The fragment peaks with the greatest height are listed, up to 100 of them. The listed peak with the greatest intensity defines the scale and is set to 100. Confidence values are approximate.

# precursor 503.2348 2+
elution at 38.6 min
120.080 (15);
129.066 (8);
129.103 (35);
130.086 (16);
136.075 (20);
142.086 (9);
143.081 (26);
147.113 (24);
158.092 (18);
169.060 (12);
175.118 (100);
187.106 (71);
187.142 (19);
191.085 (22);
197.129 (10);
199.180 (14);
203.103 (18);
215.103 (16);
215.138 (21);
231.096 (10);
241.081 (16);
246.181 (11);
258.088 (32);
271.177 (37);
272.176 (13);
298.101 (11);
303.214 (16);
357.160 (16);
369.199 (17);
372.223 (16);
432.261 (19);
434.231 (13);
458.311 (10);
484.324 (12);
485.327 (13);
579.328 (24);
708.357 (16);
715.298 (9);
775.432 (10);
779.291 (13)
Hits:
- (pyro)-QGEEFERK - 0.99
Calculated monoisotopic mass: 1004.4563 Da | Precursor error: -1.3 ppm | Explained intensity: 23% | Backbone bonds with an ion: 6 of 7 | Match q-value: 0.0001
Ions assigned:
129.103	y1-H2O
579.328	y4
147.113	y1
432.261	y3
303.214	y2
130.086	y1-NH3
708.357	y5
120.080	imm F
169.060	b2
298.101	b3

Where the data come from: The biological source of the sample is Rattus norvegicus. Digestion: trypsin. Measurements were performed with Q Exactive as the instrument.